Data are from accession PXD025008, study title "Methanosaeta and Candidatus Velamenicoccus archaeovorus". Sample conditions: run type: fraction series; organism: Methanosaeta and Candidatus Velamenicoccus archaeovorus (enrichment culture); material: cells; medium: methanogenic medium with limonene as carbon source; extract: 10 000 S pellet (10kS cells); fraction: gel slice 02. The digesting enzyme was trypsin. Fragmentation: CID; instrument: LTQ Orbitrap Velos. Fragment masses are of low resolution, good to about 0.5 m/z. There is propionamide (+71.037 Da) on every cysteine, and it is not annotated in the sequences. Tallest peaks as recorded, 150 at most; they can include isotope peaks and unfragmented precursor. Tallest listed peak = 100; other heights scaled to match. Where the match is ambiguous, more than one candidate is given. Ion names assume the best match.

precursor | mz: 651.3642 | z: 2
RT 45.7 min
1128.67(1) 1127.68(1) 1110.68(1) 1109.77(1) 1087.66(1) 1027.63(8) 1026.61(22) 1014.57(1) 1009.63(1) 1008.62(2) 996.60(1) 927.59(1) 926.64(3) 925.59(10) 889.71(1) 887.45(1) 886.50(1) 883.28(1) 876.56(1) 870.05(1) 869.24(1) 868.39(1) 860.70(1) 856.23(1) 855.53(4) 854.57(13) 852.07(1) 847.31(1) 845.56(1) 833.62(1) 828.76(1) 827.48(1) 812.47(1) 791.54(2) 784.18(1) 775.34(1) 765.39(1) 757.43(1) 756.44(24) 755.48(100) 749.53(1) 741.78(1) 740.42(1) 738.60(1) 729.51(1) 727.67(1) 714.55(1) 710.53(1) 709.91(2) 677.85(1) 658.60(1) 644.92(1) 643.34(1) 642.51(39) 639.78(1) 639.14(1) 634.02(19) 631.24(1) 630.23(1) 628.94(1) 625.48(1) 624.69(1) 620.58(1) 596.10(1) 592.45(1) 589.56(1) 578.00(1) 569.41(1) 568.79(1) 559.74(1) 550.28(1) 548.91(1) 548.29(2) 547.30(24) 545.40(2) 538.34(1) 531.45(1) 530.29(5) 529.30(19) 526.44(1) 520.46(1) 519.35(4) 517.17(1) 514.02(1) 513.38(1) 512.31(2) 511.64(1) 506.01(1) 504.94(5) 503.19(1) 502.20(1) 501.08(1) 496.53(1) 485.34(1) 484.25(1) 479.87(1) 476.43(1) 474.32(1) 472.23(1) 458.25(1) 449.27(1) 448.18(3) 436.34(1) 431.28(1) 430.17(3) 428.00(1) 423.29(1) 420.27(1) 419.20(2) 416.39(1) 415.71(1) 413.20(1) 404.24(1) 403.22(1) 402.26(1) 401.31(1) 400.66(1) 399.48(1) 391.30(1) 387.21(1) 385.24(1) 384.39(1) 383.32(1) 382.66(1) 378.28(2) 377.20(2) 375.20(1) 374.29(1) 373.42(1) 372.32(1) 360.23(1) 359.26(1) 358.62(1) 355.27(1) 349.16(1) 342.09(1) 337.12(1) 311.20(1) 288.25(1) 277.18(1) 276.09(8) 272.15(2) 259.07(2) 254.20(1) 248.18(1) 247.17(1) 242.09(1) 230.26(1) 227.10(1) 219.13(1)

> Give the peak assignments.
755.48 y6, 854.57 y7 +V, 925.59 y8 +A, 1026.61 y9 +T, 276.09 b2 +FQ, 377.20 b3 +T, 448.18 b4 +A, 547.30 b5 +V, 1008.62 y9-H2O, 504.94 y9-H2O^2, 430.17 b4-H2O, 529.30 b5-H2O, 519.35 a5, 642.51 prec-H2O^2, 431.28 b4-H2O iso1, 449.27 b4 iso1, 548.29 b5 iso1, 756.44 y6 iso1, 855.53 y7 iso1, 926.64 y8 iso1, 1009.63 y9-H2O iso1, 1027.63 y9 iso1

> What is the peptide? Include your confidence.
FQTAVPIEQLR (very high)